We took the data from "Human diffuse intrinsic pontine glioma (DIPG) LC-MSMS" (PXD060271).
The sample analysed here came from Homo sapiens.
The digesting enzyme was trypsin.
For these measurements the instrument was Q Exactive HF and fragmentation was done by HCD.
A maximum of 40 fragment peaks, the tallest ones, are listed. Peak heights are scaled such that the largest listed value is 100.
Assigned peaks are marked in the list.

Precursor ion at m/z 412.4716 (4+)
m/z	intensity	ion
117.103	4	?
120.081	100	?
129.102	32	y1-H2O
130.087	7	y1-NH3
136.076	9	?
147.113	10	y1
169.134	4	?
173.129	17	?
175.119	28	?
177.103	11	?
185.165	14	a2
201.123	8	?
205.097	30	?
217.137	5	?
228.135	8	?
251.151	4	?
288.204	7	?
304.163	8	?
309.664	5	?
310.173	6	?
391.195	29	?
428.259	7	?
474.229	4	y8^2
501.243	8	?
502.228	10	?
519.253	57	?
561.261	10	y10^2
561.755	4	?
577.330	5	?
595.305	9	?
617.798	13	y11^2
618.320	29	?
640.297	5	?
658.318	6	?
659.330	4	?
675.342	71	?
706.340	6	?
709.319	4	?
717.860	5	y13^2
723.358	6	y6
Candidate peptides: {"IVSLLSSHSHHSSQK": 0.90}
Chemical formula: C70H115N23O23; Explained intensity: 17%; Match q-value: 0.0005; Protein match: Zinc finger protein 462 (ZNF462, Q96JM2); Protein positions: 2117-2131; Species: Homo sapiens; Measured neutral mass: 1645.857 Da; Residues whose order the peaks leave open: I1-V2, S3-L4, H8-S9, H10-Q14